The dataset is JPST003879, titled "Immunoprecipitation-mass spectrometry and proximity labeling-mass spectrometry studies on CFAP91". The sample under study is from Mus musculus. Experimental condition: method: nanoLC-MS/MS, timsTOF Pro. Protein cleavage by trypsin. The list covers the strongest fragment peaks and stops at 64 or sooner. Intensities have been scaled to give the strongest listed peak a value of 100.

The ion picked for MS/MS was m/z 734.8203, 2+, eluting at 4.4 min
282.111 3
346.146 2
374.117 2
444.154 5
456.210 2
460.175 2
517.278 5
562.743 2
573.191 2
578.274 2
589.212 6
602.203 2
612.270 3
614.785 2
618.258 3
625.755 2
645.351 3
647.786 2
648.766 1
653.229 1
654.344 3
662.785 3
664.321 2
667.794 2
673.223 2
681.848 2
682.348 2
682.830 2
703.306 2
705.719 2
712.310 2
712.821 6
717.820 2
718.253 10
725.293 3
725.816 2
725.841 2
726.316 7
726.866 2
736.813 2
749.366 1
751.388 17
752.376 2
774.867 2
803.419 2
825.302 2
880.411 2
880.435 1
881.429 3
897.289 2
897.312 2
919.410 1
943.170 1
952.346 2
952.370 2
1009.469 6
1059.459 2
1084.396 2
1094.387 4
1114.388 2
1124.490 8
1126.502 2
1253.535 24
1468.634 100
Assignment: (+57.02)-SAEDEEPHC(+57.02)PLK
Match probability: 85%
Alternative assignments: -
Elemental formula: C60H93N17O24S | Calculated mass: 1467.6300 Da | Precursor error: -2.7 ppm | Share of listed intensity explained: 67% | Bond coverage: 8 of 11 | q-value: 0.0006 | Observed mass: 1467.626 Da | Order not fixed by the main ion series: C9-K12
Assignments: y4 (517.278); y5 (654.344); y6 (751.388); y7 (880.435); y8 (1009.469); y9 (1124.490); y10 (1253.535); y11++ (662.785); b4 (460.175); b5 (589.212); b6 (718.253); b8 (952.370); b9-H2O (1094.387); prec-H2O++ (725.816); prec-NH3++ (726.316); prec (1468.634); int. EDE (374.117)